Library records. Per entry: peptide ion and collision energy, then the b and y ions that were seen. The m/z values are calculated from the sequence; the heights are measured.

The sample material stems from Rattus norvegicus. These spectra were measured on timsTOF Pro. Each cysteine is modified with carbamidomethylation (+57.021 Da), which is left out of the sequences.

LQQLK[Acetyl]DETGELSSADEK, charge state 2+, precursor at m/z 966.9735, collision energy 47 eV
1) 242.150=561 b2
2) 370.208=393 b3
3) 391.182=813 y3
4) 462.219=729 y4
5) 483.293=878 b4
6) 549.251=654 y5
7) 636.284=916 y6
8) 653.398=458 b5
9) 749.368=1000 y7
10) 768.425=355 b6
11) 878.410=598 y8
12) 897.468=514 b7
13) 935.432=570 y9
14) 998.515=495 b8
15) 1036.479=486 y10
16) 1055.537=374 b9
17) 1165.522=533 y11
18) 1280.549=206 y12
19) 1297.663=561 b11
20) 1450.654=327 y13

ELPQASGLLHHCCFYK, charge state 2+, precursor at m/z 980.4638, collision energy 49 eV
1) 310.176=1000 y2
2) 457.245=550 y3
3) 617.275=750 y4
4) 626.314=538 b6
5) 777.306=625 y5
6) 796.420=500 b8
7) 909.504=137 b9
8) 914.365=725 y6
9) 1051.424=462 y7
10) 1164.508=562 y8
11) 1343.652=137 b12

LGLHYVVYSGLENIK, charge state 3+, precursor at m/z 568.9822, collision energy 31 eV
1) 374.240=667 y3
2) 421.256=780 b4
3) 503.282=309 y4
4) 511.779=610 y9^2+
5) 584.319=1000 b5
6) 673.388=423 y6
7) 683.388=797 b6
8) 760.420=862 y7
9) 782.456=667 b7
10) 923.483=415 y8
11) 945.519=708 b8
12) 1089.573=390 b10

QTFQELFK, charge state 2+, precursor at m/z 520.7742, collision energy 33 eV
1) 230.114=241 b2
2) 294.181=185 y2
3) 377.182=451 b3
4) 407.265=246 y3
5) 536.308=1000 y4
6) 634.283=123 b5
7) 664.366=584 y5
8) 811.435=210 y6
9) 894.436=395 b7
10) 912.483=292 y7

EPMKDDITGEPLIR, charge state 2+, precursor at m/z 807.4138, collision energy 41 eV
1) 227.103=817 b2
2) 486.238=548 b4
3) 498.340=1000 y4
4) 601.265=495 b5
5) 684.404=495 y6
6) 716.292=677 b6
7) 785.452=387 y7
8) 829.376=742 b7
9) 898.536=462 y8
10) 930.424=936 b8
11) 987.445=226 b9
12) 1116.488=344 b10
13) 1128.589=807 y10
14) 1256.684=129 y11
15) 1387.725=505 y12

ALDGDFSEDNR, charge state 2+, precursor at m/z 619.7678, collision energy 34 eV
1) 404.189=500 y3
2) 472.204=587 b5
3) 533.231=950 y4
4) 619.272=525 b6
5) 620.263=725 y5
6) 767.332=288 y6
7) 835.347=450 b8
8) 939.380=1000 y8
9) 1054.407=663 y9

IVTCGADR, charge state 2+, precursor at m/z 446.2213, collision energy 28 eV
1) 314.207=79 b3
2) 361.183=152 y3
3) 418.204=158 y4
4) 474.238=91 b4
5) 578.235=230 y5
6) 602.297=104 b6
7) 679.283=1000 y6
8) 778.351=300 y7